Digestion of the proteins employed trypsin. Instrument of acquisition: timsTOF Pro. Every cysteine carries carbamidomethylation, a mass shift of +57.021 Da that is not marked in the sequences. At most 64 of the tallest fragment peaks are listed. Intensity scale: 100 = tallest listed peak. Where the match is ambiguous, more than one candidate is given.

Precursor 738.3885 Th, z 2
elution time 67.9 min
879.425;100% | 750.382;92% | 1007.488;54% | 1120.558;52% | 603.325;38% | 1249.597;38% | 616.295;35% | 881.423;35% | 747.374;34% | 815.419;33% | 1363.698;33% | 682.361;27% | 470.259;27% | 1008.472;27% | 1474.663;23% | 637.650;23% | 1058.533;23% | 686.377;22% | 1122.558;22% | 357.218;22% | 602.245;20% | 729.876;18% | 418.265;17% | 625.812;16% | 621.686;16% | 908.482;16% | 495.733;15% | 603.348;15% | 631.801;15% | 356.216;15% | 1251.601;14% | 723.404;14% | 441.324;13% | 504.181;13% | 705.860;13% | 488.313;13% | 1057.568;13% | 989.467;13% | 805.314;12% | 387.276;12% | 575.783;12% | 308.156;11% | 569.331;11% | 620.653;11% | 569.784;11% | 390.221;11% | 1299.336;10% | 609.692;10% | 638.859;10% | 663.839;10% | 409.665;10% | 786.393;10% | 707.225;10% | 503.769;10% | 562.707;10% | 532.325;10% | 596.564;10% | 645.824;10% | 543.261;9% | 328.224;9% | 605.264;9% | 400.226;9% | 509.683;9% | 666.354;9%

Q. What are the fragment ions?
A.
  328.224 a3
  356.216 b3
  488.313 y4
  495.733 y8-NH3++
  603.348 y5
  616.295 y10-H2O++
  729.876 prec-NH3++
  750.382 y6
  815.419 y7-CH4SO
  879.425 y7
  989.467 y8-H2O
  1007.488 y8
  1120.558 y9
  1249.597 y10

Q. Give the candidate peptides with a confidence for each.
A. LLELQEM[+15.9949]DSLLR
Match confidence: 0.99
Other contenders: none close